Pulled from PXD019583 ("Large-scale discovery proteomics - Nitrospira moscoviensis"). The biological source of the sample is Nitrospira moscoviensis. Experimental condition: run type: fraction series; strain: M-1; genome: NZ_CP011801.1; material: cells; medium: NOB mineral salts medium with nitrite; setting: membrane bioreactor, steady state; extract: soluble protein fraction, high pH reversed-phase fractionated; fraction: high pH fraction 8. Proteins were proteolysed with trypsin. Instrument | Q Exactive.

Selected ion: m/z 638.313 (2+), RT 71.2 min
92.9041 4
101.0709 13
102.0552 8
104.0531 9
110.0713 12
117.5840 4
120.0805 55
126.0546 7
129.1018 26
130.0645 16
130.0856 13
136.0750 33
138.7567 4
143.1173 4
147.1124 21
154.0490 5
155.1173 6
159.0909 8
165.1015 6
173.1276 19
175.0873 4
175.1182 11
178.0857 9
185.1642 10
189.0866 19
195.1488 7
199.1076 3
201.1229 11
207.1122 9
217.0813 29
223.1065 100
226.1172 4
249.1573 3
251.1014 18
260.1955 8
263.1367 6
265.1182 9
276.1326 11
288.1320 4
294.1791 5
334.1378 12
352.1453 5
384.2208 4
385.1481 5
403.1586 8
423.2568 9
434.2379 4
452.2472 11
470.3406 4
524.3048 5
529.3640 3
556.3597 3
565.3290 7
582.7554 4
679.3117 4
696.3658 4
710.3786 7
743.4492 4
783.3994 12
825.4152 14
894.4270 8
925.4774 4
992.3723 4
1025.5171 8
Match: SYTVDWTYLK - almost certain
Elemental formula: C61H86N12O18; Explained intensity: 43%; Bonds covered: 8 of 9; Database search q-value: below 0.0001; Organism: Nitrospira moscoviensis; Observed mass: 1274.611 Da; Residues the ladder does not order: S1-Y2
Peaks accounted for: y1-H2O at 129.1018, y1-NH3 at 130.0856, Imm-Y at 136.0750, y1 at 147.1124, Imm-W at 159.0909, a2 at 223.1065, b2 at 251.1014, y2 at 260.1955, b3-H2O at 334.1378, b3 at 352.1453, DWT-H2O internal at 385.1481, DWT internal at 403.1586, y3 at 423.2568, y4 at 524.3048, y5 at 710.3786, y6 at 825.4152, y8 at 1025.5171